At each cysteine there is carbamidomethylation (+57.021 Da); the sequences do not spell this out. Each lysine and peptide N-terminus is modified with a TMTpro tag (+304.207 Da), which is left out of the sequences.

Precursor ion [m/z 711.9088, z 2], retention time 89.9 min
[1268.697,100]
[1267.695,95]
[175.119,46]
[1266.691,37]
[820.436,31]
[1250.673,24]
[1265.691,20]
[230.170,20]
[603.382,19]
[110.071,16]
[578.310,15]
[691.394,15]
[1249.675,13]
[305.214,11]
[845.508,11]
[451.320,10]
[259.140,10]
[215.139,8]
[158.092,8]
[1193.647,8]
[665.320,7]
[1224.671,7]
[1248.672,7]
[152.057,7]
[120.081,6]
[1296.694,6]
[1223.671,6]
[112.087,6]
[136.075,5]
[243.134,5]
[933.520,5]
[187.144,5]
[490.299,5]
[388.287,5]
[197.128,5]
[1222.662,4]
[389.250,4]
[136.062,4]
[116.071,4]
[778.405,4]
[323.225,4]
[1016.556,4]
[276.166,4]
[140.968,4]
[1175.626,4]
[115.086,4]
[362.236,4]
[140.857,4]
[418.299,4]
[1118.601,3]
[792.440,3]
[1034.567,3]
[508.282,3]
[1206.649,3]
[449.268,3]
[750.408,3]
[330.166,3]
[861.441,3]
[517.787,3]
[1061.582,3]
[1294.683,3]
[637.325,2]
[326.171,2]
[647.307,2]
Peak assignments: {"y1+ +R": 175.119, "y2+ +T": 276.166, "y3+ +L": 389.250, "y4+ +T": 490.299, "y5+ +I": 603.382, "y7+ +LE": 845.508, "y9+ +SE": 1061.582, "b1+ +G": 362.236, "b2+ +S": 449.268, "b3+ +E": 578.310, "b4+ +L": 691.394, "b5+ +E": 820.436, "b6+ +I": 933.520, "b7+ +T": 1034.567, "y1-NH3+": 158.092, "y2-NH3+": 259.140, "b7-H2O+": 1016.556, "a5+": 792.440, "internal SEL": 330.166, "immonium R-NH3": 112.087, "whole tag": 305.214}
Matches:
  GSELEITLTR	0.99
Mods: only the fixed ones; Chemical formula: C55[13C]7H108N14[15N]2O21; Calculated monoisotopic mass: 1421.8050 Da; Bonds covered: 9 of 9; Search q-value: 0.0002; From protein: Isoleucine--tRNA ligase, cytoplasmic (IARS1, P41252); Location: 1062-1071; Order taken from the database: none

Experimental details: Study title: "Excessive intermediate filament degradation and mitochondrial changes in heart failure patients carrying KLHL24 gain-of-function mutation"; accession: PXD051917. The sample was taken from Homo sapiens. Cleaved with trypsin. How were the spectra acquired? On Orbitrap Exploris 480, using HCD.